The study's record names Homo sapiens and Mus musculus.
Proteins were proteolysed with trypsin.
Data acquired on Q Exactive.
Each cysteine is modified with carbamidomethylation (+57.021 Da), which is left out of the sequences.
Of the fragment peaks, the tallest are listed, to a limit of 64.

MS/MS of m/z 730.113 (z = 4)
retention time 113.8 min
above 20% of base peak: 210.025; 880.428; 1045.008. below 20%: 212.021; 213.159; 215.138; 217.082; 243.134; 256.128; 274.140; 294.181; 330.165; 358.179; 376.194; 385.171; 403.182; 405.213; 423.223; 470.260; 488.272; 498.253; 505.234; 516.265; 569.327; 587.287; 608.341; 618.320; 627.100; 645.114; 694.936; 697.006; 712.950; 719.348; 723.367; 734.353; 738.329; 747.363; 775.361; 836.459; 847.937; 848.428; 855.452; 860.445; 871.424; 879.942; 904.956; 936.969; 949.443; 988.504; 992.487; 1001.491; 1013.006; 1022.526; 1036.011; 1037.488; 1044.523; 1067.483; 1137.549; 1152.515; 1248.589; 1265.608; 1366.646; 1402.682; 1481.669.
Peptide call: VLEQVSAQLEECKGQTEQLELENSR
Probability correct: 90%
Molecular formula: C120H201N35O47S
Matched intensity: 12%
Backbone bonds with an ion: 10 of 24
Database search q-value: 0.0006
Measured neutral mass: 2916.423 Da
Order not shown by the fragments: V1-L2, E3-Q4, S6-Q8, L9-E17, N23-R25
Ions assigned:
- y3 +NSR, 376.194
- y4 +E, 505.234
- y5 +L, 618.320
- y6 +E, 747.363
- y7 +L, 860.445
- y8 +Q, 988.504
- b2 +VL, 213.159
- b4 +EQ, 470.260
- b5 +V, 569.327
- b8 +SAQ, 855.452
- y3-18, 358.179